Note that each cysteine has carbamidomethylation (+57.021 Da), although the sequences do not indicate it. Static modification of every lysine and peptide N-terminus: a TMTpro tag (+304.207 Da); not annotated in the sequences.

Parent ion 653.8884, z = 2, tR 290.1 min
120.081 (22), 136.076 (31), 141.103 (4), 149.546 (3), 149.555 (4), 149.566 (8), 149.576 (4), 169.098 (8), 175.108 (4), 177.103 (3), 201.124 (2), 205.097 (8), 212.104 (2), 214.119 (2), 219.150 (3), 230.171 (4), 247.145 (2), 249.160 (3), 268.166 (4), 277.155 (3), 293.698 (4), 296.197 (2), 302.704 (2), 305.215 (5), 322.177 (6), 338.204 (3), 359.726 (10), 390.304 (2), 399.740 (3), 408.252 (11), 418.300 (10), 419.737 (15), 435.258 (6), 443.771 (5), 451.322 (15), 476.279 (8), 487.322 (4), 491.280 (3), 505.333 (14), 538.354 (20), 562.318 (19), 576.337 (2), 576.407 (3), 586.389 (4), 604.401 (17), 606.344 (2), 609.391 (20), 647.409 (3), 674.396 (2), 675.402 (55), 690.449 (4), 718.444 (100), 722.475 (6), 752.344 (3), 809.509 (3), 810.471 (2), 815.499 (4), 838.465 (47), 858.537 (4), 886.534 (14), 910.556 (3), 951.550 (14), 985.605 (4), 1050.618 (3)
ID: LSVNPAVFGV
Est. probability: 0.99
Monoisotopic mass: 1305.7617 Da | Matched intensity: 37% | Cleavages seen: 8 of 9 | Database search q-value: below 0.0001
Fragment ions: 718.44 is b4, 120.08 is F immonium, 604.40 is b3, 886.53 is b6, 505.33 is b2, 418.30 is b1, 322.18 is y3, 305.22 is intact tag, 690.45 is a4, 487.32 is b2-H2O, 268.17 is int PAV, 175.11 is y2, 858.54 is a6, 985.61 is b7, 586.39 is b3-H2O, 815.50 is b5, 576.41 is a3, 390.30 is a1
Likely co-fragmented peptide: DAAIYLVTSLASK/3 at m/z 654.06, with 451.32 is y1, 491.28 is b2, 538.35 is y2, 562.32 is b3, 609.39 is y3, 675.40 is b4, 722.48 is y4, 809.51 is y5, 838.47 is b5, 910.56 is y6, 951.55 is b6, 1050.62 is b7

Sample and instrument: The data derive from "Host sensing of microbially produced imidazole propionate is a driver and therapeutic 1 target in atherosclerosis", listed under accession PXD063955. Sample organism: Mus musculus. The digesting enzyme was trypsin. Run on Orbitrap Fusion, fragmented with HCD.